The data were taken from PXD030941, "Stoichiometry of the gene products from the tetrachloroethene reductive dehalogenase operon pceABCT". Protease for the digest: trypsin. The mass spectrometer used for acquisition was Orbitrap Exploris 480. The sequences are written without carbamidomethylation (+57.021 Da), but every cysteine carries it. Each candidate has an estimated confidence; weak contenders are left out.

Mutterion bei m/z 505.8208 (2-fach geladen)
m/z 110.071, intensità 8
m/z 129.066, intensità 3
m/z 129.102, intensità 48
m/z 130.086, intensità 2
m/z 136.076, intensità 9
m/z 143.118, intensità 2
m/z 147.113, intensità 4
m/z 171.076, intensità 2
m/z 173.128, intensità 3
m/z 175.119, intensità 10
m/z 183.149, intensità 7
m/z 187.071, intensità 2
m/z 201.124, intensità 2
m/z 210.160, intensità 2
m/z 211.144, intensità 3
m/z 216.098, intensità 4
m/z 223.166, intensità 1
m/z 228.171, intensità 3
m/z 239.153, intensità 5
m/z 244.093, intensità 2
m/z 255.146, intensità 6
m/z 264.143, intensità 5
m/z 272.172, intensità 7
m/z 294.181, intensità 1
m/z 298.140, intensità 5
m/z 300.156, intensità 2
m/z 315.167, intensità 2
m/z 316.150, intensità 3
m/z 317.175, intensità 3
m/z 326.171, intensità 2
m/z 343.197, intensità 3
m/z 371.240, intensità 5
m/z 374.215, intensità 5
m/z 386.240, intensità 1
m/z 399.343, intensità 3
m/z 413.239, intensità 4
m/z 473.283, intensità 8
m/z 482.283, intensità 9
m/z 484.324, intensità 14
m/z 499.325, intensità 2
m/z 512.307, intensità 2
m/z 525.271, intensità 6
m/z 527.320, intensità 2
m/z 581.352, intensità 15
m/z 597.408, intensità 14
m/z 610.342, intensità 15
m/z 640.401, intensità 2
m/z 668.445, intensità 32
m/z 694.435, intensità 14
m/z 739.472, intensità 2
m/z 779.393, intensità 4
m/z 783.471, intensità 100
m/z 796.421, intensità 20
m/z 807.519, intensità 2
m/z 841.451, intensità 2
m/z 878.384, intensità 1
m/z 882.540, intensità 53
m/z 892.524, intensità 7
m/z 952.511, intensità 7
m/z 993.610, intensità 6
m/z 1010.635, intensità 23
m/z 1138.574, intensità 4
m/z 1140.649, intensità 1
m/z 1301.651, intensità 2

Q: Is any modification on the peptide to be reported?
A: No modifications to list.

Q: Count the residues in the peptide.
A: The peptide is 9 residues long.

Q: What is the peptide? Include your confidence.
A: KVDALLVPR
Confidence in the match: confident
Next best: none in contention

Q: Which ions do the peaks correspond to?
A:
- 783.471: y7
- 882.540: y8
- 668.445: y6
- 1010.635: parent
- 484.324: y4
- 597.408: y5
- 175.119: y1
- 272.172: y2
- 255.146: y2-NH3
- 371.240: y3
- 413.239: int(DALL)
- 228.171: b2
- 343.197: b3
- 211.144: b2-NH3
- 300.156: int(DAL)
- 210.160: b2-H2O
- 187.071: int(DA)
- 527.320: b5
- 499.325: a5
- 326.171: b3-NH3
- 739.472: b7
- 640.401: b6

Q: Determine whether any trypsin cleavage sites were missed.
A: 1 left uncut: after K1.